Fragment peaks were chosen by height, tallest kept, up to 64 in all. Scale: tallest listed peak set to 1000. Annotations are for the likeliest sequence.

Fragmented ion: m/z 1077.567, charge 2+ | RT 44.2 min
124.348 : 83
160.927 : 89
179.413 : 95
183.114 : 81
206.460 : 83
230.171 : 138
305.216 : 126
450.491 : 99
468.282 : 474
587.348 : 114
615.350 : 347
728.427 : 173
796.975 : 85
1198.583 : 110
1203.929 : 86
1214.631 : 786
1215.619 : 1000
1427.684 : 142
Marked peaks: y10 = 1214.63 | b1 +(+304.21)-Y = 468.28 | b2 +F = 615.35 | b3 +I = 728.43 | a2 = 587.35 | cleaved tag = 305.22
Proposed peptide: (+304.21)-YFIPDPNTLQQEQTR
Confidence: 90%
Chemical formula: C90[13C]7H149N23[15N]2O30
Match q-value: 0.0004
Protein: Tyrosine-protein phosphatase non-receptor type 3 (Ptpn3, A2ALK8)
Residues: 109-123
Species: Mus musculus
Order not shown by the fragments: P4-D5, P6-R15

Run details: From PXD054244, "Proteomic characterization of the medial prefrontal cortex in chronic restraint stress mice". Source species: Mus musculus. Recorded for this sample: material: medial prefrontal cortex. The protease here was trypsin. Source instrument: Orbitrap Fusion Lumos.